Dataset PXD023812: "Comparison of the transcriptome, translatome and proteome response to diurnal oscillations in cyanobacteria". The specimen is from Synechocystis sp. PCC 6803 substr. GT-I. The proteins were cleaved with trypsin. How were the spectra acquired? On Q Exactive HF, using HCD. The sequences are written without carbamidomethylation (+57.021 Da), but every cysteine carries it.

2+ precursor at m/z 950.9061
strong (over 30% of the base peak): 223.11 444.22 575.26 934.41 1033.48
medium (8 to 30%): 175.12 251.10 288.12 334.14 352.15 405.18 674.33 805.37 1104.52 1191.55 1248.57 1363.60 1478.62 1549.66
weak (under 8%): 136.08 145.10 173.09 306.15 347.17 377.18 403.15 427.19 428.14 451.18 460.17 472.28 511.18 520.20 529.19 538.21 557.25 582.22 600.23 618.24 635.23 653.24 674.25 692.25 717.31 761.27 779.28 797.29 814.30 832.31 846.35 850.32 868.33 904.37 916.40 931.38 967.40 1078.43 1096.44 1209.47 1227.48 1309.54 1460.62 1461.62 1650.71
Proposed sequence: SYTADDGSAVEMVMPGDR (confidence 0.99)
Modifications: none | Formula: C77H121N21O31S2 | Error: -0.1 ppm | Intensity explained: 93% | Bonds covered: 15 of 17 | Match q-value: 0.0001 | Organism: Synechocystis sp. | Order not shown by the fragments: S1-Y2, G16-D17
Peak identities: 175.12 y1+, 347.17 y3+, 444.22 y4+, 575.26 y5+, 674.33 y6+, 805.37 y7+, 934.41 y8+, 1033.48 y9+, 1104.52 y10+, 1191.55 y11+, 1248.57 y12+, 1363.60 y13+, 1478.62 y14+, 1549.66 y15+, 1650.71 y16+, 251.10 b2+, 352.15 b3+, 538.21 b5+, 653.24 b6+, 797.29 b8+, 868.33 b9+, 967.40 b10+, 1096.44 b11+, 1227.48 b12+, 427.19 y4-NH3+, 557.25 y5-H2O+, 916.40 y8-H2O+, 1460.62 y14-H2O+, 334.14 b3-H2O+, 405.18 b4-H2O+, 520.20 b5-H2O+, 635.23 b6-H2O+, 692.25 b7-H2O+, 779.28 b8-H2O+, 850.32 b9-H2O+, 1078.43 b11-H2O+, 1209.47 b12-H2O+, 223.11 a2+, 145.10 int. TA-CO, 173.09 int. TA, 288.12 int. TAD, 403.15 int. TADD, 451.18 int. YTAD, 136.08 imm. Y, 1461.62 y14-H2O+ isotope